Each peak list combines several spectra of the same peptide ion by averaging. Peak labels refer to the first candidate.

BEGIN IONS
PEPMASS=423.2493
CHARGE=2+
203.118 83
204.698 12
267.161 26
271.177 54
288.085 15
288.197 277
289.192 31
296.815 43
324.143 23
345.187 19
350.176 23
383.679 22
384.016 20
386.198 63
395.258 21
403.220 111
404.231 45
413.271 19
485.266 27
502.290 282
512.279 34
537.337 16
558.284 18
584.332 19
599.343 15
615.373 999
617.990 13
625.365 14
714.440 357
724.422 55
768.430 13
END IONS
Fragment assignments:
203.118  a2+
271.177  y2-NH3+
288.197  y2+
386.198  y3-NH3+
403.220  y3+
404.231  y3+ isotope
485.266  y4-NH3+
502.290  y4+
558.284  b5+
615.373  y5+
714.440  y6+
Candidate: MVLVDLR - confident, 99%
Modifications: none
Molecular formula: C37H68N10O10S
Calculated monoisotopic mass: 844.4841 Da
Intensity explained: 84%
Order taken from the database: L6-R7

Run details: The sample originates from Zea mays. The fragments were produced by CID.